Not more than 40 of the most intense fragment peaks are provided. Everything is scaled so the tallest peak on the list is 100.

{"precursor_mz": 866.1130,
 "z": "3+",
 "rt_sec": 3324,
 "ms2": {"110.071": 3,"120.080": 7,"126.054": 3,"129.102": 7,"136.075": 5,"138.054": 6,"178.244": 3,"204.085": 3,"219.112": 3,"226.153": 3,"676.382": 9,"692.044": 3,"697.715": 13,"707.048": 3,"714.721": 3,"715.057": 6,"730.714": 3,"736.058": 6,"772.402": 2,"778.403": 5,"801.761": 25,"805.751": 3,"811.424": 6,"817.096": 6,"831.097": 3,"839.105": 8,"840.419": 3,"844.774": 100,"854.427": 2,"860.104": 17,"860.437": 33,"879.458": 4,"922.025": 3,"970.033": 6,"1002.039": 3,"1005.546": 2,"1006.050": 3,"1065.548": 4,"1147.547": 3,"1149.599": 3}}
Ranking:
#1 FAGDDAPRAVFPSIVGRPRHQGVM(ox) [0.60]
Precursor neutral mass: 2595.317 Da
Peaks accounted for: 860.44 (p-NH3+++); 860.10 (p-H2O+++); 120.08 (imm F); 817.10 (y23+++); 1065.55 (b20-NH3++); 1002.04 (y18-NH3++); 1006.05 (b19++ M+1); 1147.55 (b11); 840.42 (y7); 219.11 (b2); 110.07 (imm H); 772.40 (b15++); 1005.55 (b19++)

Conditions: The biological material was derived from Homo sapiens. HLA class I (W6/32) and class II (Tü39, L243) peptide complexes immunoaffinity purified from tissue; peptides analysed by reversed-phase nanoLC-MS/MS on LTQ Orbitrap, five technical replicates per sample; Proteome Discoverer search, unspecific cleavage, 5% FDR. Recorded for this sample: material: tumor tissue; clinical group: clear cell renal cell carcinoma; extract: HLA class II peptides (Tü39 and L243 immunoprecipitation). Protease digestion: not performed. The measurements used LTQ Orbitrap as the mass spectrometer and HCD for fragmentation.